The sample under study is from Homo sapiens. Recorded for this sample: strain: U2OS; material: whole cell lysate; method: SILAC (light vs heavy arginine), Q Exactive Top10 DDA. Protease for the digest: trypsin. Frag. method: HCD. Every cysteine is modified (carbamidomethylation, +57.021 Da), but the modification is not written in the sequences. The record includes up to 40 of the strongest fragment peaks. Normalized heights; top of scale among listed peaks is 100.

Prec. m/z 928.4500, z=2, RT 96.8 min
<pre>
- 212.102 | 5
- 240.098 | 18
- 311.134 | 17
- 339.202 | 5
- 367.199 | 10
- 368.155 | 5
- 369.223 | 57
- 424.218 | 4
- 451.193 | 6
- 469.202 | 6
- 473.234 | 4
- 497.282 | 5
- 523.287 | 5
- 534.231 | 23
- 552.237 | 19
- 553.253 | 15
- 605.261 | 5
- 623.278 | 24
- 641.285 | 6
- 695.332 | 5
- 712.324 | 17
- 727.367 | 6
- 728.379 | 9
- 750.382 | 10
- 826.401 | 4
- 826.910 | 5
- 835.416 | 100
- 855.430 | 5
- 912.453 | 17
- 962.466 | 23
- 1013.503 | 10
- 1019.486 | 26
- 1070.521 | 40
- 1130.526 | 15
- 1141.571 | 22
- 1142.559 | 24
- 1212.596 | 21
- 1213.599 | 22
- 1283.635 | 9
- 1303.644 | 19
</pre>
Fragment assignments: 369.223 [y3+], 497.282 [y4+], 727.367 [y6+], 855.430 [y8+], 912.453 [y9+], 1013.503 [y10+], 1070.521 [y11+], 1212.596 [y13+], 1213.599 [y13+ isotope], 1283.635 [y14+]
Peptide: [Acetyl]-EAAGTTAAAGTGGATEQPPR
Reliability: probable, 90%
Modified residues: acetylation on the N-terminus | Error: +7.9 ppm | Intensity explained: 30% | Bonds covered: 9 of 19 | From protein: U4/U6.U5 tri-snRNP-associated protein 1 (SART1, O43290) | Measured neutral mass: 1854.885 Da | Order not fixed by the main ion series: E1-T6, G13-A14, T15-E16, P18-R20